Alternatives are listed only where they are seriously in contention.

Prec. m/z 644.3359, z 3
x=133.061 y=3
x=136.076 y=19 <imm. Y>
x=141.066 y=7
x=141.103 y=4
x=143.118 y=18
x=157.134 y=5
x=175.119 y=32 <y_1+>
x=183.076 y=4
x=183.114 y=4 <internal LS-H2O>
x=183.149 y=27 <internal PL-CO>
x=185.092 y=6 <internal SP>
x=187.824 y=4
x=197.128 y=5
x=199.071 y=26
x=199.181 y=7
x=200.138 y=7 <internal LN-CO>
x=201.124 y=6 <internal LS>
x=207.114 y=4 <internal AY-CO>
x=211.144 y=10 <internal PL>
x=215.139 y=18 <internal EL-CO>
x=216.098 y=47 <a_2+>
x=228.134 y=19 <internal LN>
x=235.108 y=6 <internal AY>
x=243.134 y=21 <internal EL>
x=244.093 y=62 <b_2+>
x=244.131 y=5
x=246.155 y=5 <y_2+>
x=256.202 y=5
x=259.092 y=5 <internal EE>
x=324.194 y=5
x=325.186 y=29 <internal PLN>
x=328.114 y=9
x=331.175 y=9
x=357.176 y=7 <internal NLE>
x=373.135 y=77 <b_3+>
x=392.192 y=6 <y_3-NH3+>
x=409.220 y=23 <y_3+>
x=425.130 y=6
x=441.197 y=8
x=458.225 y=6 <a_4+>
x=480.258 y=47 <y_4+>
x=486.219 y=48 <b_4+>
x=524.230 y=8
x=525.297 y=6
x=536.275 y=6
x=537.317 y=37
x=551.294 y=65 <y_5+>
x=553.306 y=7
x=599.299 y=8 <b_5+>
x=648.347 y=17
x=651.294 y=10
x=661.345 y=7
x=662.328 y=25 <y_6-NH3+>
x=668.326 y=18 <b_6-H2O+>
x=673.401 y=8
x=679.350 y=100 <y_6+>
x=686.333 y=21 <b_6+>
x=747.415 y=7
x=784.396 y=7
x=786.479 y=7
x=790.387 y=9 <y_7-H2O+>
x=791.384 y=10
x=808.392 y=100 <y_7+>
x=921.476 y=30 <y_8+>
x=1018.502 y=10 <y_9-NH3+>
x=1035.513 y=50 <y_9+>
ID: [Carbamidomethyl]-GEELLSPLNLEQAAYAR (medium)
Neutral mass: 1929.986 Da

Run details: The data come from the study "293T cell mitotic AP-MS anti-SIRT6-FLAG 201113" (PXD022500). The sample is from Homo sapiens. The proteins were cleaved with trypsin. Fragment spectra were generated by HCD and measured on Q Exactive HF.